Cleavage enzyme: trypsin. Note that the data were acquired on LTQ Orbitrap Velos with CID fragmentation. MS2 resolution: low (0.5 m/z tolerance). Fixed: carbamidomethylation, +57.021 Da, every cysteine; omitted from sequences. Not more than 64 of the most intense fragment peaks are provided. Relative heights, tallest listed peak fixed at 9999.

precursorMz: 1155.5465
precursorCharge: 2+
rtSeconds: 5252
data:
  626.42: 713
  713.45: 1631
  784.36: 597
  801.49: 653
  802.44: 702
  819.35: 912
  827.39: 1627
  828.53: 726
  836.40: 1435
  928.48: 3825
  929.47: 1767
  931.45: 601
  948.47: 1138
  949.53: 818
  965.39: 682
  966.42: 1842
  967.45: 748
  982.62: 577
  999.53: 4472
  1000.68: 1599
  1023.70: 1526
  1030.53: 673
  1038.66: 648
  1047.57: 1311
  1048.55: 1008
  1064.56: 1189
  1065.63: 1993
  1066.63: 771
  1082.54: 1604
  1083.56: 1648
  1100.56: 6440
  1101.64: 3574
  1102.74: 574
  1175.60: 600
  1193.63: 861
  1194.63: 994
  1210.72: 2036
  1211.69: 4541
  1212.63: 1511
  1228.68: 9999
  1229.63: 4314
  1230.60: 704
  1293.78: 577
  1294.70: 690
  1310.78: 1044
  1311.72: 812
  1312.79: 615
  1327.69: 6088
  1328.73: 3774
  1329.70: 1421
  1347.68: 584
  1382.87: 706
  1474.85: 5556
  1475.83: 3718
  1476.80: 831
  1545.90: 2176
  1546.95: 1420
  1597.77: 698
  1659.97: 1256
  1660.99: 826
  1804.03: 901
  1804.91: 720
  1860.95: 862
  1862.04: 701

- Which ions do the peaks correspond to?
  y5 = 626.42, y6 = 713.45, y7 = 827.39, y8 = 928.48, y9 = 999.53, y10 = 1100.56, y11 = 1228.68, y12 = 1327.69, y13 = 1474.85, y14 = 1545.90, y15 = 1659.97, y17 = 1804.03, y18 = 1860.95, y18 2+ = 931.45, y20 2+ = 1023.70, b9 = 836.40, b11 = 1082.54, b14 = 1382.87, b16 = 1597.77, y9-NH3 = 982.62, y10-NH3 = 1083.56, y12-NH3 = 1310.78, b9-NH3 = 819.35, b10-H2O = 965.39, b10-NH3 = 966.42, b11-H2O = 1064.56, b12-NH3 = 1193.63, b13-NH3 = 1294.70, b12 or y11-H2O = 1210.72, y7 isotope = 828.53, y8 isotope = 929.47, b10-NH3 isotope = 967.45, y9 isotope = 1000.68, y10 isotope = 1101.64, y11 isotope = 1229.63, y12 isotope = 1328.73, y13 isotope = 1475.83, y14 isotope = 1546.95, y15 isotope = 1660.99, y17 isotope = 1804.91, y18 isotope = 1862.04

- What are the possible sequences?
  TYNAGGSNAFVQTATNSFNFAK
Est. probability: 0.99
Lower-ranked matches: none found